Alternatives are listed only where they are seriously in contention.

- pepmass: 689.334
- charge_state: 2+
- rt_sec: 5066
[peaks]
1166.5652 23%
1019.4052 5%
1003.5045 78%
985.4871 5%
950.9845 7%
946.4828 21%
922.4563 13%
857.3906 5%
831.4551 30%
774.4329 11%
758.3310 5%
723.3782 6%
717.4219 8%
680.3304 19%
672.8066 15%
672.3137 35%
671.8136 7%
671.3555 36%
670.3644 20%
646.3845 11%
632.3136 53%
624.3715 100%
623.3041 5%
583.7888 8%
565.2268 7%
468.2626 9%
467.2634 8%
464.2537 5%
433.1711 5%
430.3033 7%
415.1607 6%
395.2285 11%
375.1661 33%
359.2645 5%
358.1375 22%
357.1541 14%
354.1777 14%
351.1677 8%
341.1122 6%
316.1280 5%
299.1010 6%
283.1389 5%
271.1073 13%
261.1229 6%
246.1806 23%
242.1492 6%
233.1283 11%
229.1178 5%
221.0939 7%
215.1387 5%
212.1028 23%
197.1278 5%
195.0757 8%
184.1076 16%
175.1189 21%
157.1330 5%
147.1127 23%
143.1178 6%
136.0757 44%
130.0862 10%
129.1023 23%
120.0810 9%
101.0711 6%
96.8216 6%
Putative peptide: NPYGDGGASEAIVK
Certainty: near certain
Molecular formula: C59H92N16O22
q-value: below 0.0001
Observed mass: 1376.653 Da
Residues whose order the peaks leave open: G7-E10
Peak annotations: 129.10: y1-H2O+, 130.09: y1-NH3+, 136.08: Imm-Y, 147.11: y1+, 184.11: a2+, 195.08: b2-NH3+, 212.10: b2+, 221.09: internal-YG, 233.13: internal-PY-CO, 246.18: y2+, 261.12: internal-PY, 357.15: b3-H2O+, 358.14: b3-NH3+, 359.26: y3+, 375.17: b3+, 415.16: b4-NH3+, 430.30: y4+, 433.17: internal-PYGD, 583.79: y12++, 623.30: y13-H2O++, 632.31: y13++, 680.33: parent-H2O++, 774.43: y8+, 831.46: y9+, 946.48: y10+, 985.49: y11-H2O+, 1003.50: y11+, 1019.41: b11+, 1166.57: y12+

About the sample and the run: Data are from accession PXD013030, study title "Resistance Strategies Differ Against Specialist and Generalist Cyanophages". Recorded for this sample: organism: Synechococcus; treatment: cyanophage infection. Protein cleavage by trypsin. The fragmentation method was HCD, and the measurements were made on Q Exactive.